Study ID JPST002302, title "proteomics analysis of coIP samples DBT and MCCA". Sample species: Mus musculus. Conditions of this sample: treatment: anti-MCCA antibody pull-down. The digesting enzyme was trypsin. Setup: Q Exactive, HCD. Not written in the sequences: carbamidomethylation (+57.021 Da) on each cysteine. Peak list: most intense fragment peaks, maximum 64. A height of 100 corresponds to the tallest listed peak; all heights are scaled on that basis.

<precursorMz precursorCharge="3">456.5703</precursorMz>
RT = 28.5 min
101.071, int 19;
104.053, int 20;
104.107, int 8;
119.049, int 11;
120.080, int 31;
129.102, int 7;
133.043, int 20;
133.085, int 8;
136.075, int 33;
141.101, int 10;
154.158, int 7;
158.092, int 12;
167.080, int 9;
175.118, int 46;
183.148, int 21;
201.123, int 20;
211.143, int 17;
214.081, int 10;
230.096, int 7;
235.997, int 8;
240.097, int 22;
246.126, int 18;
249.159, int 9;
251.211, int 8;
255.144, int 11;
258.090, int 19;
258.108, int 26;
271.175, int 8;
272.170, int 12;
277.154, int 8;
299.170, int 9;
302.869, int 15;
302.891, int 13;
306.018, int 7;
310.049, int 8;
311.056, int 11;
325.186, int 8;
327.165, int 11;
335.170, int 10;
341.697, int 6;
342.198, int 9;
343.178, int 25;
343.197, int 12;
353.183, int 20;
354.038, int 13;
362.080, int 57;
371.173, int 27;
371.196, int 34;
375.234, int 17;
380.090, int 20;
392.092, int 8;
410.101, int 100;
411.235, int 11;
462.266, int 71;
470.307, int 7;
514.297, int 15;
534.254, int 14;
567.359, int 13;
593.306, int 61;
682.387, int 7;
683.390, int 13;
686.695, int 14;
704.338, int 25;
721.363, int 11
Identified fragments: 101.07 immonium Q, 104.05 immonium M, 136.08 immonium Y, 158.09 y1-NH3, 175.12 y1, 240.10 b2-H2O, 258.11 b2, 271.18 y2-NH3, 343.20 a3, 353.18 b3-H2O, 375.23 y3, 462.27 y4, 534.25 b4, 593.31 y5, 704.34 y6-NH3, 721.36 y6
Potential peptides:
1. [Acetyl]-NTLYLQMSSLR (85%)
Modified residues: acetylation on the N-terminus
Elemental formula: C59H98N16O19S
Monoisotopic mass: 1366.6915 Da
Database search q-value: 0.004
Neutral mass: 1366.689 Da